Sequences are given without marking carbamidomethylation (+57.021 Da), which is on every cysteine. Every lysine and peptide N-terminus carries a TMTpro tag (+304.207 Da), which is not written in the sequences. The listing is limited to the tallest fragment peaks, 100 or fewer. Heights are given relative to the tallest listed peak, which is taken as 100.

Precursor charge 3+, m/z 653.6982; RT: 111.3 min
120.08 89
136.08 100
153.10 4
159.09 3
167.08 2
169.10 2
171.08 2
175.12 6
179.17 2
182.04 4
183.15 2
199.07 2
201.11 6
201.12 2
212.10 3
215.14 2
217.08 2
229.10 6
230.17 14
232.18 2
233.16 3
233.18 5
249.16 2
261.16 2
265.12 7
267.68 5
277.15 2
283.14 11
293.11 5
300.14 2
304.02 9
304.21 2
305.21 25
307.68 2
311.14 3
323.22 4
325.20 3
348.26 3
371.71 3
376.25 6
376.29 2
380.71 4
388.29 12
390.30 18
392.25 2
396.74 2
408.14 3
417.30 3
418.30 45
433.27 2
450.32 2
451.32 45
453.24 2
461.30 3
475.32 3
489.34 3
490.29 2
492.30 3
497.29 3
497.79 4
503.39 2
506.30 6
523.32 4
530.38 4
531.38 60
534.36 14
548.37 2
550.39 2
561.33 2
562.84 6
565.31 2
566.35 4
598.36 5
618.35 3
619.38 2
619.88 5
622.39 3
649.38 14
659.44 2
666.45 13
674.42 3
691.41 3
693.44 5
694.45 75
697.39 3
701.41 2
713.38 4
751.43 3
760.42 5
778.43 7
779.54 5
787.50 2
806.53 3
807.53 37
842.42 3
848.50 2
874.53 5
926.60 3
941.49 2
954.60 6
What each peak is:
120.08 → immonium F
136.08 → immonium Y
233.16 → internal LF-CO
249.16 → internal LY-CO
261.16 → internal LF
265.12 → internal YE-CO
277.15 → internal LY
283.14 → internal FY-CO
293.11 → internal YE
305.21 → whole tag
311.14 → internal FY
390.30 → a(1)
408.14 → internal YED
418.30 → b(1)
451.32 → y(1)
503.39 → a(2)
531.38 → b(2)
534.36 → y(2)-CH4SO
598.36 → y(2)
649.38 → y(3)-CH4SO
666.45 → a(3)
694.45 → b(3)
713.38 → y(3)
778.43 → y(4)-CH4SO
779.54 → a(4)
807.53 → b(4)
842.42 → y(4)
926.60 → a(5)
941.49 → y(5)-CH4SO
954.60 → b(5)
What it could be:
1) ILYLFYEDM[Oxidation]K, 99%
Modifications: oxidation on M9; Molecular formula: C81[13C]14H145N13[15N]4O24S; Mass error: +0.4 ppm; Share of listed intensity explained: 71%; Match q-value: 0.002; Neutral mass: 1958.073 Da; Order taken from the database: none

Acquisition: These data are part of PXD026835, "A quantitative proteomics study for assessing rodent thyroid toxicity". Taxonomy: Rattus norvegicus. Recorded for this sample: strain: Wistar (RjHan:WI), male; material: liver; fraction: 1. The sample was digested using trypsin. Peptides were fragmented with HCD and the spectra were recorded on Q Exactive HF.